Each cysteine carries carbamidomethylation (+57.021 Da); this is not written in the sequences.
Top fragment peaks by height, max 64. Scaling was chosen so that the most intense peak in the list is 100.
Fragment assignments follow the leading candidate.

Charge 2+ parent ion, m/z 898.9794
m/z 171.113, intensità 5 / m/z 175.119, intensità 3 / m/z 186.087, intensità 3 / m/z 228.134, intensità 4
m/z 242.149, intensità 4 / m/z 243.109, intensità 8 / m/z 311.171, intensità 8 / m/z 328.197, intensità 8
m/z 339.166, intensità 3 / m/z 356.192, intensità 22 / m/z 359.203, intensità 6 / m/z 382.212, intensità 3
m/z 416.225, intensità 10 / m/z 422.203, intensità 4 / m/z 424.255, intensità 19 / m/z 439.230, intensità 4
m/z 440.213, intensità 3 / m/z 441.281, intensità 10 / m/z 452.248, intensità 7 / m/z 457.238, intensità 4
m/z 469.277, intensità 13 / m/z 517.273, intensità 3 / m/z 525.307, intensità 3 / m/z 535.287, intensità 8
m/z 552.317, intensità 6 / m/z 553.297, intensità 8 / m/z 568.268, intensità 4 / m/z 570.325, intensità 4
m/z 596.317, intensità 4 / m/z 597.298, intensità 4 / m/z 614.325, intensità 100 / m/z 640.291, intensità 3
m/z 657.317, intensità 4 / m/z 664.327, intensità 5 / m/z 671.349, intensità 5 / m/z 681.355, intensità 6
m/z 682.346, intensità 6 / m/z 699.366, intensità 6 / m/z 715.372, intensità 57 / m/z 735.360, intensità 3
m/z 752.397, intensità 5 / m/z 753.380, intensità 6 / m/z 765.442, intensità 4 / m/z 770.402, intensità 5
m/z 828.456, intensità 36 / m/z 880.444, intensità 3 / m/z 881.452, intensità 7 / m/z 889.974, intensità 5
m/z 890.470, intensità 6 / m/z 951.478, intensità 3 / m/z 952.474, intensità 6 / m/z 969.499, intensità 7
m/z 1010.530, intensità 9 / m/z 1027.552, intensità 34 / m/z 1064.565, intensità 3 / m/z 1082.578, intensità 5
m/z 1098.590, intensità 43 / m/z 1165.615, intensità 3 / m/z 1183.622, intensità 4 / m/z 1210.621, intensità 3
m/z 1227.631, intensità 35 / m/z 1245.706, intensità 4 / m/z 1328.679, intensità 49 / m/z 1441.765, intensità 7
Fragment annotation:
  171.113 b2
  175.119 y1
  186.087 int AN
  228.134 int NL
  242.149 b3
  243.109 int GAN
  328.197 a4
  339.166 b4-NH3
  356.192 b4
  359.203 y3
  416.225 y4
  440.213 int PTGPS
  441.281 a5
  452.248 b5-NH3
  469.277 b5
  517.273 y5
  552.317 b6-H2O
  553.297 b6-NH3
  570.325 b6
  596.317 y6-H2O
  597.298 y6-NH3
  614.325 y6
  681.355 b7-H2O
  682.346 b7-NH3
  699.366 b7
  715.372 y7
  752.397 b8-H2O
  753.380 b8-NH3
  770.402 b8
  828.456 y8
  880.444 b9-H2O
  889.974 parent-H2O^2
  890.470 parent-NH3^2
  952.474 b10-NH3
  969.499 b10
  1010.530 y10-NH3
  1027.552 y10
  1064.565 b11-H2O
  1082.578 b11
  1098.590 y11
  1165.615 b12-H2O
  1183.622 b12
  1227.631 y12
  1328.679 y13
  1441.765 y14
Best match: LGANLTEAQALTPTGPSR - secure
Mods: none
Elemental formula: C76H129N23O27
Theoretical neutral mass: 1795.9428 Da
Precursor error: +0.8 ppm
Protein match: G-patch domain and KOW motifs-containing protein (GPKOW, Q92917)
Location: 205-222
Precursor neutral mass: 1795.944 Da
Order not fixed by the main ion series: L1-G2, Q9-A10, P16-S17

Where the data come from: The sample is from Homo sapiens. Fragmentation was carried out by HCD.